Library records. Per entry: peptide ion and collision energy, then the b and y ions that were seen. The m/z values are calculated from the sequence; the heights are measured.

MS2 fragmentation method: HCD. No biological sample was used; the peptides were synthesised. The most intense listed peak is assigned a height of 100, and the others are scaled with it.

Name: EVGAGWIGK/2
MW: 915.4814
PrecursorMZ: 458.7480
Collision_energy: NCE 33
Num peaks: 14
147.113 15 y1
204.134 89 y2
229.118 8 b2
252.152 1 y4^2+
280.663 1 y5^2+
286.140 2 b3
316.182 3 y6^2+
317.218 66 y3
344.692 1 y7^2+
503.298 13 y4
560.319 78 y5
631.356 13 y6
688.378 100 y7
787.446 3 y8

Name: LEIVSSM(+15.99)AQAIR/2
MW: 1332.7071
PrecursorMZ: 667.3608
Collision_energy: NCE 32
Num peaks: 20
175.119 9 y1
243.134 100 b2
288.203 4 y2
353.189 1 y6^2+
356.218 31 b3
359.240 7 y3
396.705 2 y7^2+
440.221 4 y8^2+
455.286 2 b4
487.299 5 y4
489.755 7 y9^2+
542.318 1 b5
546.298 3 y10^2+
558.336 11 y5
705.371 8 y6
792.403 28 y7
879.435 70 y8
978.504 33 y9
1091.588 14 y10
1220.630 2 y11

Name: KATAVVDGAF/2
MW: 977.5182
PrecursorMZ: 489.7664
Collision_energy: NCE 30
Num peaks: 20
166.086 100 y1
200.139 1 b2
236.150 1 b5^2+
237.123 9 y2
285.684 2 b6^2+
294.145 1 y3
301.187 2 b3
343.198 7 b7^2+
371.708 4 b8^2+
372.224 3 b4
407.227 1 b9^2+
409.172 1 y4
471.293 16 b5
508.240 2 y5
570.361 9 b6
607.309 1 y6
678.346 1 y7
685.388 5 b7
742.409 21 b8
813.446 30 b9

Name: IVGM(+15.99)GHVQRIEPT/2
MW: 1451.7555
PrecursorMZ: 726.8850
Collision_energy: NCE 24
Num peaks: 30
120.066 2 y1
213.160 5 b2
217.118 59 y2
270.181 3 b3
346.161 5 y3
417.217 3 b4
459.245 1 y4
474.238 1 b5
490.270 1 y8^2+
497.766 5 b9^2+
518.780 1 y9^2+
554.308 7 b10^2+
592.298 3 y10^2+
611.297 7 b6
615.346 7 y5
618.830 100 b11^2+
620.809 39 y11^2+
667.356 10 b12^2+
670.343 12 y12^2+
710.365 8 b7
743.405 11 y6
838.424 4 b8
842.473 7 y7
979.532 3 y8
994.525 2 b9
1036.553 5 y9
1107.609 6 b10
1183.589 1 y10
1236.652 25 b11
1240.610 5 y11

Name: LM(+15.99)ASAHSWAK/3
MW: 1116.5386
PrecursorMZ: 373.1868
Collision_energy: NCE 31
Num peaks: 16
147.113 100 y1
218.150 61 y2
261.127 18 b2
314.664 45 y5^2+
332.164 8 b3
350.182 20 y6^2+
393.698 58 y7^2+
404.229 24 y3
429.217 60 y8^2+
486.224 7 b9^2+
491.261 82 y4
502.735 27 y9^2+
628.320 39 y5
699.357 32 y6
786.389 40 y7
857.426 14 y8

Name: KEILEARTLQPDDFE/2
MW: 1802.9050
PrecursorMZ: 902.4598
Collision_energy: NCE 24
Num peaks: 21
148.060 4 y1
258.145 4 b2
295.129 3 y2
371.229 8 b3
484.313 7 b4
591.846 6 b10^2+
613.356 6 b5
622.235 100 y5
640.372 3 b11^2+
684.393 4 b6
697.886 18 b12^2+
750.294 10 y6
755.399 67 b13^2+
828.933 43 b14^2+
1054.625 18 b9
1120.527 4 y9
1182.684 76 b10
1191.564 7 y10
1320.607 8 y11
1433.691 5 y12
1546.775 4 y13

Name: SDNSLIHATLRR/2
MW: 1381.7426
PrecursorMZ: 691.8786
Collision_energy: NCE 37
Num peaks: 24
175.119 73 y1
203.066 9 b2
317.109 9 b3
331.220 3 y2
377.228 22 y6^2+
404.141 33 b4
433.770 14 y7^2+
490.312 8 y8^2+
517.225 14 b5
533.828 9 y9^2+
545.352 6 y4
590.849 100 y10^2+
604.823 3 b11^2+
616.389 18 y5
630.309 3 b6
648.363 5 y11^2+
753.448 25 y6
767.368 9 b7
838.405 7 b8
866.532 10 y7
939.453 2 b9
979.616 5 y8
1052.537 3 b10
1208.638 9 b11

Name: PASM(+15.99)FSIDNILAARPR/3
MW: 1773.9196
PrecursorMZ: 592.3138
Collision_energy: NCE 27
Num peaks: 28
169.097 35 b2
175.119 3 y1
256.129 11 b3
272.172 2 y2
285.677 1 y5^2+
342.219 2 y6^2+
398.761 1 y7^2+
403.165 8 b4
428.273 1 y3
455.783 27 y8^2+
499.310 2 y4
513.296 8 y9^2+
550.233 5 b5
569.838 8 y10^2+
570.347 13 y5
613.354 41 y11^2+
637.265 1 b6
683.431 6 y6
686.888 58 y12^2+
752.385 3 b14^2+
760.406 18 y13^2+
803.922 100 y14^2+
839.441 48 y15^2+
865.376 5 b8
910.558 1 y8
979.419 3 b9
1025.585 1 y9
1092.503 1 b10